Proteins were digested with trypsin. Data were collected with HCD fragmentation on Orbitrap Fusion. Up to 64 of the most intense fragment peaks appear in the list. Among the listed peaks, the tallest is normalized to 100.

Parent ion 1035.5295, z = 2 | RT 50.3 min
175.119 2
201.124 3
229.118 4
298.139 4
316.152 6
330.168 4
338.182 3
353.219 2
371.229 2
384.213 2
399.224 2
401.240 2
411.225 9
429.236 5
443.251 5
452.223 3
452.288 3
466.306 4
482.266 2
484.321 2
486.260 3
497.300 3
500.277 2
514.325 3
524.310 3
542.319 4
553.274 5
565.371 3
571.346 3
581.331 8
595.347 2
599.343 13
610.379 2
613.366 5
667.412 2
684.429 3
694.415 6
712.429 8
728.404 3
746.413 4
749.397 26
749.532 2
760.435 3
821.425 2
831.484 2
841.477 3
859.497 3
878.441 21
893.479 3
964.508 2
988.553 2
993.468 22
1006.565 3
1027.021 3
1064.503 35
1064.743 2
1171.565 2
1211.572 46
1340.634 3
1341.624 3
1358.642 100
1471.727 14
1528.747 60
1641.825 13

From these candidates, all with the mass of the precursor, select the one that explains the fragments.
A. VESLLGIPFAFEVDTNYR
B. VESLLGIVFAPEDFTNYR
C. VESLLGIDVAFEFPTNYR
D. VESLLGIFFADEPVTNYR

The answer is D. The matched b and y ions number 15 for A, 15 for B, 15 for C and 22 for D.

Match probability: 0.99
Peaks accounted for:
175.119 → y1
201.124 → a2
229.118 → b2
298.139 → b3-H2O
316.152 → b3
330.168 → ESL internal
338.182 → y2
371.229 → SLLG internal
401.240 → a4
411.225 → b4-H2O
429.236 → b4
443.251 → ESLL internal
452.223 → y3
514.325 → a5
524.310 → b5-H2O
542.319 → b5
553.274 → y4
571.346 → a6
581.331 → b6-H2O
599.343 → b6
684.429 → a7
694.415 → b7-H2O
712.429 → b7
749.397 → y6
821.425 → y14++
841.477 → b8-H2O
859.497 → b8
878.441 → y7
988.553 → b9-H2O
993.468 → y8
1006.565 → b9
1027.021 → parent-NH3++
1064.503 → y9
1211.572 → y10
1340.634 → y11-H2O
1341.624 → y11-NH3
1358.642 → y11
1471.727 → y12
1528.747 → y13
1641.825 → y14